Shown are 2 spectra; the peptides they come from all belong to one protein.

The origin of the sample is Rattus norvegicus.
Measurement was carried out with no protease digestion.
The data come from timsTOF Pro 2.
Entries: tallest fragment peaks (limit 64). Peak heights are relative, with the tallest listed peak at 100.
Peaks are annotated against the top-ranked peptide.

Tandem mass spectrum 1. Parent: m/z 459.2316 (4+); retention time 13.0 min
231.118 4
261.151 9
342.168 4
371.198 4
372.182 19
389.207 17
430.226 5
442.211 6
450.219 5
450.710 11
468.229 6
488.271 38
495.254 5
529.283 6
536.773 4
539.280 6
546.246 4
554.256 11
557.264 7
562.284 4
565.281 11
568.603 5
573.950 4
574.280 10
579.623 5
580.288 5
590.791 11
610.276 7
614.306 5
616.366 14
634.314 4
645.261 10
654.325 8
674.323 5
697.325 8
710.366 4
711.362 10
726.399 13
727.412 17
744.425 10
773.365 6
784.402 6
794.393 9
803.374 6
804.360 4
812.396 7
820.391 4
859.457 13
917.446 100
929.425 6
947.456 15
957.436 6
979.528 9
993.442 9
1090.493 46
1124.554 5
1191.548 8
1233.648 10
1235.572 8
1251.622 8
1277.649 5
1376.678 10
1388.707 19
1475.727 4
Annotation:
261.151  y3
342.168  int(VQGG)
371.198  y4-H2O
372.182  y4-NH3
389.207  y4
430.226  y8 2+
488.271  y5
562.284  y10 2+
565.281  b5-H2O
579.623  y16 3+
590.791  y11 2+
616.366  y6
654.325  b6
711.362  b7
727.412  y7-NH3
744.425  y7
784.402  a8
794.393  b8-H2O
812.396  b8
859.457  y8
917.446  p 2+
957.436  b9-H2O
1090.493  b10
1251.622  y12
1388.707  y13
Candidates, best first:
- PGYKHAGTYDQKVQGGK (confidence 99%)

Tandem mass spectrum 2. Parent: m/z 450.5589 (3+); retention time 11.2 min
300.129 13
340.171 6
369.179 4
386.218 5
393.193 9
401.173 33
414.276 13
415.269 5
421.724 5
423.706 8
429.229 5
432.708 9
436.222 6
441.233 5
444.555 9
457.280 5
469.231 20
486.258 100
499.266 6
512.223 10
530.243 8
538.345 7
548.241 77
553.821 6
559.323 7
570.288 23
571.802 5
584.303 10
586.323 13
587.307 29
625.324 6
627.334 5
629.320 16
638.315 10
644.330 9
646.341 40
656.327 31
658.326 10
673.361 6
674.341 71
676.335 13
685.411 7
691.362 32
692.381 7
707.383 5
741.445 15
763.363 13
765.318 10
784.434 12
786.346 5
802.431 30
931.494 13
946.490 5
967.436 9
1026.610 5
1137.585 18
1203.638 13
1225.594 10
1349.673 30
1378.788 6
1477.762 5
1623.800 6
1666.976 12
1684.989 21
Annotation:
300.129  y3
401.173  y4
423.706  y8-H2O 2+
432.708  y8 2+
444.555  p-H2O 3+
469.231  b4-NH3
486.258  b4
548.241  y5
570.288  b5-NH3
587.307  b5
646.341  a6
656.327  b6-H2O
658.326  y6-H2O
674.341  b6
676.335  y6
763.363  y7
802.431  b7
931.494  b8-H2O
1349.673  p
Candidates, best first:
- RLTDTSKFTGSH (confidence 99%)

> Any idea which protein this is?
Tubulin polymerization-promoting protein (Tppp, D3ZQL7).

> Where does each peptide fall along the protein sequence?
RLTDTSKFTGSH (164-175), PGYKHAGTYDQKVQGGK (202-218).

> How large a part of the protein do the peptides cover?
Residue count: 29 covered of 218 total (13%).